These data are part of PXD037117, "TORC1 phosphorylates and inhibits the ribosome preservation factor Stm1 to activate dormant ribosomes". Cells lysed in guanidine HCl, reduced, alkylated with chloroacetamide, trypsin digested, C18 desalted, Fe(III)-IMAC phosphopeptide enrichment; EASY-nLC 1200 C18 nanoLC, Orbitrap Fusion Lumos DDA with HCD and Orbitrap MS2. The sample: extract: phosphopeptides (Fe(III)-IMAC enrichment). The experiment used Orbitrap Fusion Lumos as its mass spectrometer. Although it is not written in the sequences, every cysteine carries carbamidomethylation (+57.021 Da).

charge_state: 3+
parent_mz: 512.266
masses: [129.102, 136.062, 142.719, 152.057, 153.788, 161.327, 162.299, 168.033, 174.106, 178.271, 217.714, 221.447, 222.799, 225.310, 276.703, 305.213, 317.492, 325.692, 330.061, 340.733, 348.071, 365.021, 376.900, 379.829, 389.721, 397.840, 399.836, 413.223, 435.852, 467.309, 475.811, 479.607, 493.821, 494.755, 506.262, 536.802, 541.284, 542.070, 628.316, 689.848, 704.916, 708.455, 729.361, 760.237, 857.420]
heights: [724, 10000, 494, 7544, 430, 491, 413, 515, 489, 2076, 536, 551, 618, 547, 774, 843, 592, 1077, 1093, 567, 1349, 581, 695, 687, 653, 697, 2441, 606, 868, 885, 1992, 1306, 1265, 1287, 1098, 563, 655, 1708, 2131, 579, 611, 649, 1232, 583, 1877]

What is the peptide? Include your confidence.
- RKS[Phospho]IIGATSQTHR [0.99]

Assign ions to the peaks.
413.223 is y3, 467.309 is b4-H3PO4, 479.607 is prec-H3PO4+++, 506.262 is prec-H2O+++, 541.284 is y4, 628.316 is y5, 689.848 is y12++, 708.455 is b7-H3PO4, 729.361 is y6, 857.420 is y8

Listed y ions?
y3, y4, y5, y6, y8 and y12.

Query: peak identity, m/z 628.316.
mz=628.316; ion=y5; description=the last 5 residues (SQTHR), charge 1+